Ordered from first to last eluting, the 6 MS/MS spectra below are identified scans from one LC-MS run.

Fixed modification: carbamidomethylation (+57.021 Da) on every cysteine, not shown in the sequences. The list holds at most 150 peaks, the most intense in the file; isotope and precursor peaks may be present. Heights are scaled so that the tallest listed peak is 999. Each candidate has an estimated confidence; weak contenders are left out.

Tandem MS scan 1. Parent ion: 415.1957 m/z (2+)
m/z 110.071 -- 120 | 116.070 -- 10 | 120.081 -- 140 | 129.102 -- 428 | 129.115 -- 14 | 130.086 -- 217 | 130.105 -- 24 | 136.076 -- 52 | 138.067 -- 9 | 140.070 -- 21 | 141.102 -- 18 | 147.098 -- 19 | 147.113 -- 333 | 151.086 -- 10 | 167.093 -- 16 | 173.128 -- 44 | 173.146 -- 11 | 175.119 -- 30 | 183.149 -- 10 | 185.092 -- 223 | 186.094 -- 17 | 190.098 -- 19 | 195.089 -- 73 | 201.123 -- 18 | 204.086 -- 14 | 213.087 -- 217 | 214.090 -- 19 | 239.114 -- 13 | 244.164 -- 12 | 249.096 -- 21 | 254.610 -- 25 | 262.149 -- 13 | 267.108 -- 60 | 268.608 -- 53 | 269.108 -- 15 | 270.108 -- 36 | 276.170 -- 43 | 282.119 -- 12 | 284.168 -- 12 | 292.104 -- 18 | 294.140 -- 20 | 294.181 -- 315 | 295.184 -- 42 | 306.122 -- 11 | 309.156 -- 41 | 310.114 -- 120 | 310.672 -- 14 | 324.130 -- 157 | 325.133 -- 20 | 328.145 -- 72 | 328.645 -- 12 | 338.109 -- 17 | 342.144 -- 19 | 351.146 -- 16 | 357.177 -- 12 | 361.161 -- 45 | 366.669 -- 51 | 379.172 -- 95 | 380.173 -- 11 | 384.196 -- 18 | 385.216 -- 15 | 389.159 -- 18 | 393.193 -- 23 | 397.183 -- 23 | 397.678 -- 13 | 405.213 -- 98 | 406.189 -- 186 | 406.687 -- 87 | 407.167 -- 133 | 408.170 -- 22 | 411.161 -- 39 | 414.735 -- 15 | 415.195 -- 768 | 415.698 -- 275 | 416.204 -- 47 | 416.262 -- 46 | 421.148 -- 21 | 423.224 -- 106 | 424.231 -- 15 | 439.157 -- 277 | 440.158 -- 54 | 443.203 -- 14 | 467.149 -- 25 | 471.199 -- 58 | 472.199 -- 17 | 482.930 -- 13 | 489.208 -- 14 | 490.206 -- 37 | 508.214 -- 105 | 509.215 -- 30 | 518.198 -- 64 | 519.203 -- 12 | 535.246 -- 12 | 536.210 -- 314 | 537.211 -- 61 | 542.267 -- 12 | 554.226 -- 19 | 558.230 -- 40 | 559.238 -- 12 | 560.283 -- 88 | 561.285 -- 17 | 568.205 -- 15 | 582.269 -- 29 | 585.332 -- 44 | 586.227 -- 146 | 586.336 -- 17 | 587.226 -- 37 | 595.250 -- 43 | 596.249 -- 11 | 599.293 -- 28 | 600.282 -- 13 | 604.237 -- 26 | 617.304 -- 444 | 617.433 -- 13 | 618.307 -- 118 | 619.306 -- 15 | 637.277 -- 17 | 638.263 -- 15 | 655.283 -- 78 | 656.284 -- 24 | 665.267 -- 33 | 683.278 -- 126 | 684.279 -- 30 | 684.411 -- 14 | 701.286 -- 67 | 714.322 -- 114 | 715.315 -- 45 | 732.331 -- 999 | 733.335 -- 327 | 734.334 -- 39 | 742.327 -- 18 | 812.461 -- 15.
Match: PDGHEFK (prob. 99%)
Mods: none; Theoretical neutral mass: 828.3766 Da; Precursor mass error: +0.3 ppm; Cleavages seen: 6 of 6; Protein's organism: Mus musculus
Ions assigned: 110.071 immonium H, 120.081 immonium F, 129.102 y1-H2O, 130.086 y1-NH3, 130.105 y1-H2O isotope, 147.113 y1, 167.093 int(GH-CO), 185.092 a2, 186.094 a2 isotope, 195.089 int(GH), 204.086 b4++, 213.087 b2, 214.090 b2 isotope, 239.114 int(HE-CO), 249.096 int(HE-H2O), 267.108 int(HE), 268.608 b5++, 269.108 b5++ isotope, 270.108 b3, 276.170 y2-H2O, 294.181 y2, 295.184 y2 isotope, 306.122 int(GHE-H2O), 309.156 y5++, 310.114 int(DGH), 324.130 int(GHE), 325.133 int(GHE) isotope, 342.144 b6++, 366.669 y6++, 379.172 a4, 380.173 a4 isotope, 389.159 b4-H2O, 405.213 y3-H2O, 406.189 prec-H2O++, 406.687 prec-H2O++ isotope, 407.167 b4, 408.170 b4 isotope, 415.195 prec++, 415.698 prec++ isotope, 423.224 y3, 439.157 int(DGHE), 440.158 int(DGHE) isotope, 471.199 int(GHEF), 472.199 int(GHEF) isotope, 508.214 a5, 509.215 a5 isotope, 518.198 b5-H2O, 519.203 b5-H2O isotope, 536.210 b5, 537.211 b5 isotope, 542.267 y4-H2O, 560.283 y4, 561.285 y4 isotope, 599.293 y5-H2O, 600.282 y5-NH3, 617.304 y5, 618.307 y5 isotope, 619.306 y5 2nd isotope, 655.283 a6, 656.284 a6 isotope, 665.267 b6-H2O, 683.278 b6, 684.279 b6 isotope, 714.322 y6-H2O, 732.331 y6, 733.335 y6 isotope, 734.334 y6 2nd isotope

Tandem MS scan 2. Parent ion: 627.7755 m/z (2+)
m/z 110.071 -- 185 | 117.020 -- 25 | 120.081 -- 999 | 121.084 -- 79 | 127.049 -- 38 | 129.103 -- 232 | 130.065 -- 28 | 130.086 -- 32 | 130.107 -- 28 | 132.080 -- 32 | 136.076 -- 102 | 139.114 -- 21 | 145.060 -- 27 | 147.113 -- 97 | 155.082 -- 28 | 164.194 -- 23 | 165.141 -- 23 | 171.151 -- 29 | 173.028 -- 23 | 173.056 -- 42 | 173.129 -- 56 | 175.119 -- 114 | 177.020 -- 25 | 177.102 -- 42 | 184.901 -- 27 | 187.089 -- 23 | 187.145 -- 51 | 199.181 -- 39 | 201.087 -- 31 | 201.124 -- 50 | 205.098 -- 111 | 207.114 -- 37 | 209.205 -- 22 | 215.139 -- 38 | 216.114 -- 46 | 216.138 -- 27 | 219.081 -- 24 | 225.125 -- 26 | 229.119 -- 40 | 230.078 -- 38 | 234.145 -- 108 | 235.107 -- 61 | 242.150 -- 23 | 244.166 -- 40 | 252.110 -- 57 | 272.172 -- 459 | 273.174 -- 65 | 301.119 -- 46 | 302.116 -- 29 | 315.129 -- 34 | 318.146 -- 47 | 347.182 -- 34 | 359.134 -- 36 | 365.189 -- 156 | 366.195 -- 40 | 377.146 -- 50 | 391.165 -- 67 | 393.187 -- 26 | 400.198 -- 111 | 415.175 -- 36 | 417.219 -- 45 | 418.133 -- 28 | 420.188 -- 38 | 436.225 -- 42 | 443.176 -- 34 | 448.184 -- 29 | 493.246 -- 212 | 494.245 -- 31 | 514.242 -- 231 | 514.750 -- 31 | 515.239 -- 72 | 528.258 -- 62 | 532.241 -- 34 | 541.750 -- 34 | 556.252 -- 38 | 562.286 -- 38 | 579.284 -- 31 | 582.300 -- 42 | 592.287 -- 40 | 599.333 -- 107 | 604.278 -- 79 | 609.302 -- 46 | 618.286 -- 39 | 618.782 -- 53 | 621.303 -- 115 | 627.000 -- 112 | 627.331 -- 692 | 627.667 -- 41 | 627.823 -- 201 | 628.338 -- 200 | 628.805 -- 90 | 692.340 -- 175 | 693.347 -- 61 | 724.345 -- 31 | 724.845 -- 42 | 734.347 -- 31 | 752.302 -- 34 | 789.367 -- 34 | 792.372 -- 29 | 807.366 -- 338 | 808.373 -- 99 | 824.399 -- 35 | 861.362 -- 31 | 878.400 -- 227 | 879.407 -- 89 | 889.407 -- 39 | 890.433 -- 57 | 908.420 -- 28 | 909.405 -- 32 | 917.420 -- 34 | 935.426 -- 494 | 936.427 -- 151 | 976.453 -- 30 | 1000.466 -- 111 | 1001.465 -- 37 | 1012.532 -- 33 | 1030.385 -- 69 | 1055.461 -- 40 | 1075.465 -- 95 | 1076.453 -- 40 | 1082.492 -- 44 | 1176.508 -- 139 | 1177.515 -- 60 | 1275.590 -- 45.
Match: GDFGADAQGAMSK (prob. 99%)
Mods: none; Theoretical neutral mass: 1253.5347 Da; Precursor mass error: +1.4 ppm; Cleavages seen: 11 of 12; Protein's organism: Mus musculus
Ions assigned: 120.081 immonium F, 121.084 immonium F isotope, 129.103 y1-H2O, 130.086 y1-NH3, 130.107 y1-H2O isotope, 145.060 a2, 147.113 y1, 173.056 b2, 177.102 int(FG-CO), 205.098 int(FG), 216.138 y2-H2O, 219.081 int(MS), 234.145 y2, 302.116 b3-H2O, 315.129 int(DAQ), 359.134 b4-H2O, 365.189 y3, 366.195 y3 isotope, 377.146 b4, 420.188 a5, 436.225 y4, 448.184 b5, 493.246 y5, 494.245 y5 isotope, 541.750 y11++, 604.278 y6-NH3, 621.303 y6, 692.340 y7, 693.347 y7 isotope, 807.366 y8, 808.373 y8 isotope, 878.400 y9, 879.407 y9 isotope, 917.420 y10-H2O, 935.426 y10, 936.427 y10 isotope, 1082.492 y11

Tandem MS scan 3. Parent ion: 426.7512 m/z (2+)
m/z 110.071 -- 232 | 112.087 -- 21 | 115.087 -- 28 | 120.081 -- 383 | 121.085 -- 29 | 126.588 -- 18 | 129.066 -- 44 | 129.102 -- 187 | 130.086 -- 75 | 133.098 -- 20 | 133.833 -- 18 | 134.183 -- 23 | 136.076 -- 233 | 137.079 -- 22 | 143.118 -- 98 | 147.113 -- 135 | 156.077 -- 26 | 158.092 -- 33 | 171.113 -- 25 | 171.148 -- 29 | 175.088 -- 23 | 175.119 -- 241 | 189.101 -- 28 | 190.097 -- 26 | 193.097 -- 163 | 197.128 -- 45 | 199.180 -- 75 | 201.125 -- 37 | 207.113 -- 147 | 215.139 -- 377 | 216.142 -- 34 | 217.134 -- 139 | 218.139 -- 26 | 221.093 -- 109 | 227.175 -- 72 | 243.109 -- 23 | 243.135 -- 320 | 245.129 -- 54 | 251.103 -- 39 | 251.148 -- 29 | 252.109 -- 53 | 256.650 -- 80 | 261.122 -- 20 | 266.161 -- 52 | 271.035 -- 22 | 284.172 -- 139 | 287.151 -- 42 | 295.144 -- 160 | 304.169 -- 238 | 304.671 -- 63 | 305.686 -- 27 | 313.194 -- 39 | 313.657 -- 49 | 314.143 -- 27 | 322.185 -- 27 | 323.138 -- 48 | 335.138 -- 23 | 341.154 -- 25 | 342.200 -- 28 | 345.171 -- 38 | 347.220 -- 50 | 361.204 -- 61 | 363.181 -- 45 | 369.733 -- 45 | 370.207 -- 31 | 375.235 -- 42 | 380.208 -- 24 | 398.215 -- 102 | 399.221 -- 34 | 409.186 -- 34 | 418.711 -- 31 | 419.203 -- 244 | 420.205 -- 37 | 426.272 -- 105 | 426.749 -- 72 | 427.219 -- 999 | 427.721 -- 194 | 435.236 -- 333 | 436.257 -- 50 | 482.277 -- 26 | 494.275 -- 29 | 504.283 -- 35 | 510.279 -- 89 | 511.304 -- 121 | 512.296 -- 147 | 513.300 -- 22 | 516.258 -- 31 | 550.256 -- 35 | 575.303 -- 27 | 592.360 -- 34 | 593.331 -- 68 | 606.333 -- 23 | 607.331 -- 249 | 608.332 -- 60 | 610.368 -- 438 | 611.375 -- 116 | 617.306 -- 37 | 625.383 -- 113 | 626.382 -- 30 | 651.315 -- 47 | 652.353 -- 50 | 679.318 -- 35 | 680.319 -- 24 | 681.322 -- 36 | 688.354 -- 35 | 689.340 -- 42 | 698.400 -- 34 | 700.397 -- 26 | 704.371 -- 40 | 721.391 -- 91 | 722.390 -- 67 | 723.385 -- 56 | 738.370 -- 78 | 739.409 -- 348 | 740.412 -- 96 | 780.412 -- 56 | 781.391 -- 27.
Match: IEVINHK (prob. 99%)
Mods: none; Theoretical neutral mass: 851.4865 Da; Precursor mass error: +1.6 ppm; Cleavages seen: 6 of 6; Protein's organism: Mus musculus
Ions assigned: 110.071 immonium H, 129.102 y1-H2O, 130.086 y1-NH3, 147.113 y1, 215.139 a2, 216.142 a2 isotope, 243.135 b2, 266.161 y2-H2O, 284.172 y2, 305.686 y5++, 342.200 b3, 361.204 y6-H2O++, 370.207 y6++, 398.215 y3, 399.221 y3 isotope, 426.749 prec++, 494.275 y4-NH3, 511.304 y4, 593.331 y5-NH3, 610.368 y5, 611.375 y5 isotope, 721.391 y6-H2O, 722.390 y6-H2O isotope, 739.409 y6, 740.412 y6 isotope

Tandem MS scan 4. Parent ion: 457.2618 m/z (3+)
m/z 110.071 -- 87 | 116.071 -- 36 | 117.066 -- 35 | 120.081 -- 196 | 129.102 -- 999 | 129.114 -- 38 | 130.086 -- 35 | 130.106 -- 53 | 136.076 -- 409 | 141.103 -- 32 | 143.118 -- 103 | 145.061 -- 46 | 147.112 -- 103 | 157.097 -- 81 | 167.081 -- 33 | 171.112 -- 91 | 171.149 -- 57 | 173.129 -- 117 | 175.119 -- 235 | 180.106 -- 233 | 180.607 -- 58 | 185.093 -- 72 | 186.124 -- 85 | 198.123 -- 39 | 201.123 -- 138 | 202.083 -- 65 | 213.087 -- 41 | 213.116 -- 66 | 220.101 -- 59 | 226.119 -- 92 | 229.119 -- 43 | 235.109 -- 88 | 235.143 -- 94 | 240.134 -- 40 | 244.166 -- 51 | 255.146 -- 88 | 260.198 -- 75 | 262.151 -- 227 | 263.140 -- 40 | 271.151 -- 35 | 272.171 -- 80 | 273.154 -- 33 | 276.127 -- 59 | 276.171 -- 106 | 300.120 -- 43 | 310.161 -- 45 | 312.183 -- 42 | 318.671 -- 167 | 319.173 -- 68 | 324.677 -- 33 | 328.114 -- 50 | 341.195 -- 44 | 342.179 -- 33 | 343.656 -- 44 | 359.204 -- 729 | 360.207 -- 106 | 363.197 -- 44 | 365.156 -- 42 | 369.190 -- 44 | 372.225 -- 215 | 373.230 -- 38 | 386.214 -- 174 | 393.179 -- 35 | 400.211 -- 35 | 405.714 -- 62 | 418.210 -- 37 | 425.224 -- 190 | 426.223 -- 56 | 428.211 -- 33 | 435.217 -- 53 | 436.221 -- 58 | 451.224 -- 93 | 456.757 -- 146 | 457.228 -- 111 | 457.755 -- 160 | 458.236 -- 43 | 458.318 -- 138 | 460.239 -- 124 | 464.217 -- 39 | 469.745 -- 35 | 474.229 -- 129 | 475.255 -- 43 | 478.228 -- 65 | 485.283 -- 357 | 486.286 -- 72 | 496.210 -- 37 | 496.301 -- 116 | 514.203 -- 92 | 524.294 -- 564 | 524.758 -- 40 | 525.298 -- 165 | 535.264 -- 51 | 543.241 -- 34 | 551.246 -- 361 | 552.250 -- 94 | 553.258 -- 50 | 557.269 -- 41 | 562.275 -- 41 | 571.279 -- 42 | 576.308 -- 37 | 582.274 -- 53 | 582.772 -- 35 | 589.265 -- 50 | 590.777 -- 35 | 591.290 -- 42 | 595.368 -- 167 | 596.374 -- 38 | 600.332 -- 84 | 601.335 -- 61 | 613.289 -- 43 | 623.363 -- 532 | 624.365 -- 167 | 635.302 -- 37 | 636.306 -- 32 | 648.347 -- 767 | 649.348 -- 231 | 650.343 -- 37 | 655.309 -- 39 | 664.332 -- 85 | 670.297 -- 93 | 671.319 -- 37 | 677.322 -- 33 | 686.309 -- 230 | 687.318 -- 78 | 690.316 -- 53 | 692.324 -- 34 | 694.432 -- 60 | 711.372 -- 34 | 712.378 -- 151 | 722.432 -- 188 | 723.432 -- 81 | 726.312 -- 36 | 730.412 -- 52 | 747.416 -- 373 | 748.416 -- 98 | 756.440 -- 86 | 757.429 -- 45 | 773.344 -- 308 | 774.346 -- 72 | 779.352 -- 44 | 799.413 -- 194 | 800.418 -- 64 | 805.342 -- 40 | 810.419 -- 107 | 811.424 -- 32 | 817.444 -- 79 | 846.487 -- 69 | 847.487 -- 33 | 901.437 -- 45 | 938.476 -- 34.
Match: RNPGVVVYVNPR (prob. 99%)
Mods: none; Theoretical neutral mass: 1368.7626 Da; Precursor mass error: +0.7 ppm; Cleavages seen: 9 of 11; Protein's organism: Mus musculus
Ions assigned: 129.114 a1, 136.076 immonium Y, 175.119 y1, 213.116 b4++, 255.146 y2-NH3, 271.151 b2, 272.171 y2, 312.183 b6++, 324.677 y5++, 369.190 y3-NH3, 386.214 y3, 425.224 b4, 426.223 b4 isotope, 485.283 y4, 486.286 y4 isotope, 496.301 a5, 524.294 b5, 525.298 b5 isotope, 595.368 a6, 596.374 a6 isotope, 623.363 b6, 624.365 b6 isotope, 648.347 y5, 649.348 y5 isotope, 694.432 a7, 722.432 b7, 723.432 b7 isotope, 747.416 y6, 748.416 y6 isotope, 846.487 y7, 847.487 y7 isotope

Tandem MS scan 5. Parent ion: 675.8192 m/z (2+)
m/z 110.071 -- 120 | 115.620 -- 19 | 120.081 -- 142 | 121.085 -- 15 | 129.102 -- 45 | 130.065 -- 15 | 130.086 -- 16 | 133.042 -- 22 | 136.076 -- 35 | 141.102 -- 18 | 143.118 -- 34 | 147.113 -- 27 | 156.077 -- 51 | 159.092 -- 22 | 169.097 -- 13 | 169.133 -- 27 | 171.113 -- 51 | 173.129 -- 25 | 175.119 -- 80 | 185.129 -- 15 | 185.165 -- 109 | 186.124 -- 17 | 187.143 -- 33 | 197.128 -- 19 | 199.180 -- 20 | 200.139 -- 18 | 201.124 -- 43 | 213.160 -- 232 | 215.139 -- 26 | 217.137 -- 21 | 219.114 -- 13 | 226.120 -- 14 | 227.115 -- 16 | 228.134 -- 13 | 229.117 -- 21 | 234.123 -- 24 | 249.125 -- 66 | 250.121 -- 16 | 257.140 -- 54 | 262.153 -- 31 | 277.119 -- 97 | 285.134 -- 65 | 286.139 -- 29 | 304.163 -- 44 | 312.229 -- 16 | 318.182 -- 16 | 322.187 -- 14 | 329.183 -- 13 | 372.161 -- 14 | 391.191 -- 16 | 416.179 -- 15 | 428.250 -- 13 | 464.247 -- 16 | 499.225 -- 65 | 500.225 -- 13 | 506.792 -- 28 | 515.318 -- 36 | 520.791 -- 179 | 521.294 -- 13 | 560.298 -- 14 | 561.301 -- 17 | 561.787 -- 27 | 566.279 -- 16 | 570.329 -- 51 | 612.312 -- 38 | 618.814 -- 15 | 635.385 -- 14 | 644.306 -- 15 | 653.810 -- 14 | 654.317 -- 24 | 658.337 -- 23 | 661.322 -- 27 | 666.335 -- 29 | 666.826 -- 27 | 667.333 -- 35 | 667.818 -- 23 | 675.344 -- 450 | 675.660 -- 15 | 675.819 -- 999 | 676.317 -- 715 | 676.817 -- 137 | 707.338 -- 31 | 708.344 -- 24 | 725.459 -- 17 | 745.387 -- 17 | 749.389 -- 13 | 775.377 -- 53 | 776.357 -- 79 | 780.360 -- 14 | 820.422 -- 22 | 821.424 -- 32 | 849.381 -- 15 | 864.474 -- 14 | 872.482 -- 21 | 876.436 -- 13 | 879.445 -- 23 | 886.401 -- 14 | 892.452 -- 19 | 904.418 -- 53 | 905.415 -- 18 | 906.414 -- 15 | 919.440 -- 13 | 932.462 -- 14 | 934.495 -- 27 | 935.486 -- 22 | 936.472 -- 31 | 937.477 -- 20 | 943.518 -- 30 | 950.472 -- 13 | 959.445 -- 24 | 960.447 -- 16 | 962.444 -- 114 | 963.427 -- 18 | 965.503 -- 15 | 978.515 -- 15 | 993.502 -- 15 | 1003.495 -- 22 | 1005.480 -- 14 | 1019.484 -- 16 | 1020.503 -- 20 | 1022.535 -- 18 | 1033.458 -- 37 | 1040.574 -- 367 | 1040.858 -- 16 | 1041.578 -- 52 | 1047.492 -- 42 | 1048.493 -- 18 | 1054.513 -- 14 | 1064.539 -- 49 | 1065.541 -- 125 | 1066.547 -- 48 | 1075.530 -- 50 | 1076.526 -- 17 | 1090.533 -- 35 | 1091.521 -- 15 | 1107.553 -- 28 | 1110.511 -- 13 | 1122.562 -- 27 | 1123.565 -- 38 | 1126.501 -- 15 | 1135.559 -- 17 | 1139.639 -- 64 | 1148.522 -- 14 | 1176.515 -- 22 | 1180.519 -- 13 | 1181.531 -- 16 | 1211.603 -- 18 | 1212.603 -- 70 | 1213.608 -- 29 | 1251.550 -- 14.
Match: VAFEEYISNAAH (prob. 95%)
Mods: none; Theoretical neutral mass: 1349.6252 Da; Precursor mass error: -1.0 ppm; Cleavages seen: 8 of 11; Protein's organism: Mus musculus
Ions assigned: 110.071 immonium H, 120.081 immonium F, 121.085 immonium F isotope, 136.076 immonium Y, 143.118 a2, 156.077 y1, 171.113 b2, 227.115 y2, 318.182 b3, 499.225 y5, 500.225 y5 isotope, 612.312 y6, 675.819 prec++, 676.317 prec++ isotope, 676.817 prec++ 2nd isotope, 775.377 y7, 886.401 y8-H2O, 904.418 y8, 905.415 y8 isotope, 906.414 y8 2nd isotope, 1033.458 y9, 1180.519 y10, 1181.531 y10 isotope

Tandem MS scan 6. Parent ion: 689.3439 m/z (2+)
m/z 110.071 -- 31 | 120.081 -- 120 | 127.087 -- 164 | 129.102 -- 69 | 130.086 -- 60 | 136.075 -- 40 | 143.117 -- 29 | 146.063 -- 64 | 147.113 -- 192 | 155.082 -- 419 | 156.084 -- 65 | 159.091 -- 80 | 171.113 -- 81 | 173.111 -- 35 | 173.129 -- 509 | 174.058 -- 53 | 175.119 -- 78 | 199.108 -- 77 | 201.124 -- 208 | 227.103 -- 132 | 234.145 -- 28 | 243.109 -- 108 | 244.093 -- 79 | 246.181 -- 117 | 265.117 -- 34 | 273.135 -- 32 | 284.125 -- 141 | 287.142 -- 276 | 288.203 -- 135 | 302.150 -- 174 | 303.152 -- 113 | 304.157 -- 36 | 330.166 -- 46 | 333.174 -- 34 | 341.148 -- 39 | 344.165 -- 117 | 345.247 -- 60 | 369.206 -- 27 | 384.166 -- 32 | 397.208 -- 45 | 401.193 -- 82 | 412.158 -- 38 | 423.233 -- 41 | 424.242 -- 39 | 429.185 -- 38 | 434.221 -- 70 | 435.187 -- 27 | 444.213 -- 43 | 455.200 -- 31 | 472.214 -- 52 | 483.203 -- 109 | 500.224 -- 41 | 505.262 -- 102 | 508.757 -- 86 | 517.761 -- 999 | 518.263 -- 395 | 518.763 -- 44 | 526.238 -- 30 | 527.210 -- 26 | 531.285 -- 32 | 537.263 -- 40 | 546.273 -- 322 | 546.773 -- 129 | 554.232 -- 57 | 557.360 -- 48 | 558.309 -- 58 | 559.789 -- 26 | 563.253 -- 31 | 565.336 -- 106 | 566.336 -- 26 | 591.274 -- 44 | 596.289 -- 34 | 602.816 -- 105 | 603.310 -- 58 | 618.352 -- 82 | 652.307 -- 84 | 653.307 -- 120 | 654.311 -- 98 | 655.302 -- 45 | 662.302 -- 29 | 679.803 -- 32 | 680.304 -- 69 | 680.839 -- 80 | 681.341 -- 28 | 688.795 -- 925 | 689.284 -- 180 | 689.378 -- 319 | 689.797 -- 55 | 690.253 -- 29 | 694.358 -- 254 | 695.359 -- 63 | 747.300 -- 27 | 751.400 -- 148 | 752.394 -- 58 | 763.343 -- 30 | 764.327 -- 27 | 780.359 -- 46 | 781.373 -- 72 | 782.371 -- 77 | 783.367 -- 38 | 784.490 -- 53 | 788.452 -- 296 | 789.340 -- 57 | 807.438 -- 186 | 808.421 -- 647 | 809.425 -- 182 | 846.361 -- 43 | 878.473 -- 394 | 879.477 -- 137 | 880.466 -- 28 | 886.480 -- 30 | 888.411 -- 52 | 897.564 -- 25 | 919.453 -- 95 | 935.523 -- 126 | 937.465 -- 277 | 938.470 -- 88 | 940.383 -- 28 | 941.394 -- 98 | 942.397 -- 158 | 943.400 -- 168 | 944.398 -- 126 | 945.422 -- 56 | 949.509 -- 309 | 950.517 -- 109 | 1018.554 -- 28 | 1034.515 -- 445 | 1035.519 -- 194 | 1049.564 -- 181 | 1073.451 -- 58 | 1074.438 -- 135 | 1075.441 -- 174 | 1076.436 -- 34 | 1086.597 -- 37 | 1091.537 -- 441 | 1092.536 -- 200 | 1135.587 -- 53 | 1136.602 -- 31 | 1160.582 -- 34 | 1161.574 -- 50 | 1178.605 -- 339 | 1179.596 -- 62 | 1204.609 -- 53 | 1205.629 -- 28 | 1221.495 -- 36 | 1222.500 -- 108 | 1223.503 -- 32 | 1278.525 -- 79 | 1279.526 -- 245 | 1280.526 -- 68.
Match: [Delta:H(2)C(2)]-M[Oxidation]LGPEGGEGYVVK (prob. 90%)
Mods: an acetaldehyde adduct on the N-terminus and oxidation on M1; Theoretical neutral mass: 1376.6646 Da; Precursor mass error: +6.3 ppm; Cleavages seen: 10 of 12; Protein's organism: Mus musculus
Ions assigned: 129.102 y1-H2O, 130.086 y1-NH3, 136.075 immonium Y, 146.063 a1, 147.113 y1, 174.058 b1, 244.093 int(EGG), 246.181 y2, 284.125 int(GPE), 287.142 b2, 341.148 int(GPEG), 344.165 b3, 345.247 y3, 397.208 int(LGPE), 508.757 y10-H2O++, 517.761 y10++, 518.263 y10++ isotope, 518.763 y10++ 2nd isotope, 527.210 int(PEGGEG), 537.263 y11-H2O++, 546.273 y11++, 546.773 y11++ isotope, 565.336 y5, 566.336 y5 isotope, 602.816 y12++, 751.400 y7, 808.421 y8, 809.425 y8 isotope, 919.453 y9-H2O, 937.465 y9, 938.470 y9 isotope, 1034.515 y10, 1035.519 y10 isotope, 1091.537 y11, 1092.536 y11 isotope

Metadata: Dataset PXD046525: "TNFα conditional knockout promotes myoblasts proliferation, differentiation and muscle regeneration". Organism of origin: Mus musculus. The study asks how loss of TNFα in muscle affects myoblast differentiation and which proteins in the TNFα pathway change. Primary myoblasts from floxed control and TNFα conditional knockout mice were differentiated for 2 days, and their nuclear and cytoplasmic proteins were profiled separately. Conditions of this sample: material: primary myoblasts; genotype: floxed control (Tnf flox); time: 2 days differentiation; extract: cytoplasmic protein fraction. The enzyme used for digestion was trypsin. Fragmentation by HCD; spectra measured on Orbitrap Exploris 480.